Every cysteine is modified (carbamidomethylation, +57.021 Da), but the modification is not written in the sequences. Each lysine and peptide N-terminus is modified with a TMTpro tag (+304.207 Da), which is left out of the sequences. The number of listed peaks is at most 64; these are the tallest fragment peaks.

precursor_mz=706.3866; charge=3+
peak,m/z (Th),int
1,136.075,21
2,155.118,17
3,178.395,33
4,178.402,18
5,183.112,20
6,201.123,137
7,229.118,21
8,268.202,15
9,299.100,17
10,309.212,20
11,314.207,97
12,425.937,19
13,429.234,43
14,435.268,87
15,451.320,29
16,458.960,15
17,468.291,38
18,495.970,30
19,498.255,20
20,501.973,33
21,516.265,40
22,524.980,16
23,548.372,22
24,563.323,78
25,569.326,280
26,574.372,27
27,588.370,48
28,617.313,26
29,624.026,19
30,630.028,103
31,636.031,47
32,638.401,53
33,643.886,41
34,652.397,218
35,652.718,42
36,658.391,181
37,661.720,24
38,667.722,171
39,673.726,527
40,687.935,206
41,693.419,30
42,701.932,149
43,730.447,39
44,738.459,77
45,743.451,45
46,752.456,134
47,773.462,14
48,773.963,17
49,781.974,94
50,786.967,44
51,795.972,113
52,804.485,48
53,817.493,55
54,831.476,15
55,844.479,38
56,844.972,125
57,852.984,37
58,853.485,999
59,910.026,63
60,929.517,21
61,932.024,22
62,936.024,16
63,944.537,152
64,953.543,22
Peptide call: RRPPGPPLQVTSDLS[Phospho]L (99%)
Elemental formula: C84[13C]7H155N24[15N]2O29P
Error: +0.6 ppm
Intensity explained: 59%
Cleavages seen: 8 of 15
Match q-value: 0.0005
From protein: Isoform 2 of Formin-like protein 1 (FMNL1, O95466-2)
Measured neutral mass: 2116.138 Da
Order not fixed by the main ion series: R1-R2, P3-L8, S15-L16
Annotated peaks:
201.123 → y2-H3PO4
229.118 → int(DL)
299.100 → y2
309.212 → b2^2+
314.207 → y3-H3PO4
429.234 → y4-H3PO4
516.265 → y5-H3PO4
588.370 → b8^2+
617.313 → y6-H3PO4
643.886 → b9-NH3^2+
652.397 → b9^2+
673.726 → precursor-H3PO4^3+
693.419 → b10-NH3^2+
701.932 → b10^2+
743.451 → b11-H2O^2+
752.456 → b11^2+
786.967 → b12-H2O^2+
795.972 → b12^2+
844.479 → b13-H2O^2+
844.972 → b13-NH3^2+
853.485 → b13^2+
910.026 → b14^2+
944.537 → b15-H3PO4^2+

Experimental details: Derived from Homo sapiens. Experimental condition: extract: phosphopeptide enrichment (Fe-NTA). Digestion enzyme: trypsin. Recorded with HCD fragmentation (instrument: Orbitrap Fusion Lumos).